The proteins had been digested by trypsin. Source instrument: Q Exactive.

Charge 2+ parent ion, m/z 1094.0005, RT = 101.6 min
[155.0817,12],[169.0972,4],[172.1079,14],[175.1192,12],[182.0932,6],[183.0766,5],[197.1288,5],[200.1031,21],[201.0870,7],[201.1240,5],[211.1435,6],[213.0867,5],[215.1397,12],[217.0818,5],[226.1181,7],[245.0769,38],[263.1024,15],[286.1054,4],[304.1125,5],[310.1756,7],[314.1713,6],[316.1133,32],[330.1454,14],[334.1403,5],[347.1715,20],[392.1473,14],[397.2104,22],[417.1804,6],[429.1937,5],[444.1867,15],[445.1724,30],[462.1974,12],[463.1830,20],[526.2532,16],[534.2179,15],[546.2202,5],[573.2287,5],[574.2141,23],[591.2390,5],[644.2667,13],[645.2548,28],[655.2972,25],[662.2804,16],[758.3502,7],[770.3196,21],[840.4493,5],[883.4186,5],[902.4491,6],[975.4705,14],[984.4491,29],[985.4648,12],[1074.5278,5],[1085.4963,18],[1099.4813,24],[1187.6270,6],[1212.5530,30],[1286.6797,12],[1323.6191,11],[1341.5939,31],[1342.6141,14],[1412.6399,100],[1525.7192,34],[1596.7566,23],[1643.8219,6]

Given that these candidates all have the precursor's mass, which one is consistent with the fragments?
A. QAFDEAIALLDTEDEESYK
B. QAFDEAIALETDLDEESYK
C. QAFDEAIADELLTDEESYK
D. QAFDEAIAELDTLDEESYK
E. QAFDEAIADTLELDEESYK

D, QAFDEAIAELDTLDEESYK. Matches (b and y ions) = 14 for A, 16 for B, 15 for C, 18 for D and 15 for E.

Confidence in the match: 99%
Matched peaks: a_2 at 172.1079, b_2-H2O at 182.0932, b_2-NH3 at 183.0766, internal TL-H2O at 197.1288, b_2 at 200.1031, internal EA at 201.0870, internal TL at 215.1397, internal DT at 217.0818, internal DE at 245.0769, internal FD at 263.1024, y_2 at 310.1756, internal EAI at 314.1713, internal DEA at 316.1133, b_3-NH3 at 330.1454, internal AFD at 334.1403, b_3 at 347.1715, internal FDE at 392.1473, y_3 at 397.2104, b_4-H2O at 444.1867, b_4-NH3 at 445.1724, b_4 at 462.1974, internal AFDE at 463.1830, y_4 at 526.2532, b_5-H2O at 573.2287, b_5-NH3 at 574.2141, b_5 at 591.2390, b_6-H2O at 644.2667, b_6-NH3 at 645.2548, y_5 at 655.2972, b_6 at 662.2804, b_7-NH3 at 758.3502, y_6 at 770.3196, y_7 at 883.4186, y_8 at 984.4491, y_17-H2O^2 at 985.4648, p-NH3^2 at 1085.4963, y_9 at 1099.4813, y_10 at 1212.5530, y_11-H2O at 1323.6191, y_11 at 1341.5939, y_12 at 1412.6399, y_13 at 1525.7192, y_14 at 1596.7566